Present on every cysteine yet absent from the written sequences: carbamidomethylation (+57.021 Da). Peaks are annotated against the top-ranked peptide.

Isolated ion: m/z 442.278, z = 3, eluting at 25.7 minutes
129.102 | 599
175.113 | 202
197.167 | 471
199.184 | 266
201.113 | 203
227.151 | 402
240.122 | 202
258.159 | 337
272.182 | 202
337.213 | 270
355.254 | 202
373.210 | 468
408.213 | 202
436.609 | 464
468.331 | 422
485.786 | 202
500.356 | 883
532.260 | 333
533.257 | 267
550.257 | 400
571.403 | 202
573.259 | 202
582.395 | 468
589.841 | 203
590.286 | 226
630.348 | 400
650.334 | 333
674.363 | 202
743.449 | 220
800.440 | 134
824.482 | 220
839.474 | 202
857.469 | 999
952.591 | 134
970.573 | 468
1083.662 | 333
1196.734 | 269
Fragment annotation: y3 (373.210), y5 (630.348), y7 (800.440), y8 (857.469), y9 (970.573), y9(2+) (485.786), y10 (1083.662), y11 (1196.734), b6 (582.395), y1-H2O (129.102), y8-H2O (839.474), p-NH3(3+) (436.609)
Best candidate: KLILGGLEKPEK [0.99]
Mods: none
Elemental formula: C61H109N15O17
Backbone bonds with an ion: 8 of 11
Neutral mass: 1323.812 Da
Order not fixed by the main ion series: E8-K9, P10-K12

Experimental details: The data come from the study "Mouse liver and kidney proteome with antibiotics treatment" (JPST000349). Species of origin: Mus musculus. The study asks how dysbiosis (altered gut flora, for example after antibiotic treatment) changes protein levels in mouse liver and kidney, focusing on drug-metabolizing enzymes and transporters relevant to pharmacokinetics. Proteins were subjected to digestion with trypsin. Measured on TripleTOF 5600.